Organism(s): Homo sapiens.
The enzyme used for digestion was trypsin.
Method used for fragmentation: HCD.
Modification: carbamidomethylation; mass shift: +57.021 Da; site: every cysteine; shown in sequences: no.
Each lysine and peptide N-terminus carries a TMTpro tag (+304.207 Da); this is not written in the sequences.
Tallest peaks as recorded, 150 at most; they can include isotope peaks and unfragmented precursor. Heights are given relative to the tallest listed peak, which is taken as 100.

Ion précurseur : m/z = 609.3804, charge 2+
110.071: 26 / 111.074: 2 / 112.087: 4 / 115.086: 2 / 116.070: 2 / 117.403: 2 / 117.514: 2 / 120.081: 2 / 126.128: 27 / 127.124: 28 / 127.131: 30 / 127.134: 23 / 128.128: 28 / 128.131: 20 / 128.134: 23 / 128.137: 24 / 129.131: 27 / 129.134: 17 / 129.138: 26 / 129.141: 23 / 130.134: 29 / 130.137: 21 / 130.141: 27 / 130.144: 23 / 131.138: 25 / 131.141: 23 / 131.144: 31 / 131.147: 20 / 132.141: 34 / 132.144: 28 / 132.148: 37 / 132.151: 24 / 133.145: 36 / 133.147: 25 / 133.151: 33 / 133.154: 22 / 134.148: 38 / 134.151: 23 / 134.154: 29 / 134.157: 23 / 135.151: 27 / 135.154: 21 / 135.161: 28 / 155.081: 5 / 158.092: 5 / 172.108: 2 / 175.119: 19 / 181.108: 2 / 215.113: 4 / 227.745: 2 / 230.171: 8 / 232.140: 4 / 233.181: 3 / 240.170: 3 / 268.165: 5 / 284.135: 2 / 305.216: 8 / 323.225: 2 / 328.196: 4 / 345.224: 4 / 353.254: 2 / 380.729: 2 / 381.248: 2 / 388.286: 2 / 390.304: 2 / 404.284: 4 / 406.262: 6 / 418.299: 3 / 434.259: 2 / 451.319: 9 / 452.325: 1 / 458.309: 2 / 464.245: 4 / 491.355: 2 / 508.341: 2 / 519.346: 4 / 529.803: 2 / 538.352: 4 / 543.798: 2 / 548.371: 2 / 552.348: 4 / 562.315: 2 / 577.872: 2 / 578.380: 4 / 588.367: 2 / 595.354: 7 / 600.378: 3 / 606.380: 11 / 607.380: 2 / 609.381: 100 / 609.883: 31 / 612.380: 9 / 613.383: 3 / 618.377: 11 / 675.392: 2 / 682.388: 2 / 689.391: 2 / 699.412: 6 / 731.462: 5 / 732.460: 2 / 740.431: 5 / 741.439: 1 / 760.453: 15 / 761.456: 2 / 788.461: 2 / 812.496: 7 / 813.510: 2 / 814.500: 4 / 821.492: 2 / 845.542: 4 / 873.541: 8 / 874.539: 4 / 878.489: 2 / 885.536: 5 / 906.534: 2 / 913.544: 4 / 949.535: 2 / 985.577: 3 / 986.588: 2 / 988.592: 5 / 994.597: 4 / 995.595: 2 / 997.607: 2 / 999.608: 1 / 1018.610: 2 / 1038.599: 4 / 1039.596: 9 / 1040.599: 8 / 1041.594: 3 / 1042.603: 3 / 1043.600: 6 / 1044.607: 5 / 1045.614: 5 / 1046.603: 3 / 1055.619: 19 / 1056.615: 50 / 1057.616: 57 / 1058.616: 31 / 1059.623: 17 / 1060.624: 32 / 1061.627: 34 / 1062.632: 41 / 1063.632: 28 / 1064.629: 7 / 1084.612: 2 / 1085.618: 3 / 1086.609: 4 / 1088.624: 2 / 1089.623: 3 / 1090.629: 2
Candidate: TLSPGILGR
Probability correct: 0.99
Calculated monoisotopic mass: 1216.7464 Da; Explained intensity: 68%; From protein: DALR anticodon-binding domain-containing protein 3 (DALRD3, Q5D0E6); Species: Homo sapiens; Observed mass: 1216.746 Da; Order not shown by the fragments: P4-G5
Interpreted peaks:
* 112.087 = imm. R-NH3
* 126.128 = reporter ion
* 127.124 = reporter ion
* 127.131 = reporter ion
* 127.134 = reporter ion
* 128.128 = reporter ion
* 128.131 = reporter ion
* 128.134 = reporter ion
* 128.137 = reporter ion
* 129.131 = reporter ion
* 129.134 = reporter ion
* 129.138 = reporter ion
* 129.141 = reporter ion
* 130.134 = reporter ion
* 130.137 = reporter ion
* 130.141 = reporter ion
* 130.144 = reporter ion
* 131.138 = reporter ion
* 131.141 = reporter ion
* 131.144 = reporter ion
* 131.147 = reporter ion
* 132.141 = reporter ion
* 132.144 = reporter ion
* 132.148 = reporter ion
* 132.151 = reporter ion
* 133.145 = reporter ion
* 133.147 = reporter ion
* 133.151 = reporter ion
* 133.154 = reporter ion
* 134.148 = reporter ion
* 134.151 = reporter ion
* 134.154 = reporter ion
* 134.157 = reporter ion
* 135.151 = reporter ion
* 135.154 = reporter ion
* 135.161 = reporter ion
* 158.092 = y1-NH3
* 175.119 = y1
* 215.113 = y2-NH3
* 232.140 = y2
* 268.165 = internal-PGI
* 305.216 = cleaved tag
* 328.196 = y3-NH3
* 345.224 = y3
* 381.248 = internal-PGIL
* 406.262 = b1
* 458.309 = y4
* 491.355 = a2
* 519.346 = b2
* 578.380 = a3
* 588.367 = b3-H2O
* 595.354 = y6-NH3
* 600.378 = p-H2O++
* 606.380 = b3
* 607.380 = b3 isotope
* 609.381 = p++
* 609.883 = p++ isotope
* 612.380 = y6
* 613.383 = y6 isotope
* 682.388 = y7-NH3
* 699.412 = y7
* 732.460 = a5
* 760.453 = b5
* 761.456 = b5 isotope
* 812.496 = y8
* 845.542 = a6
* 873.541 = b6
* 874.539 = b6 isotope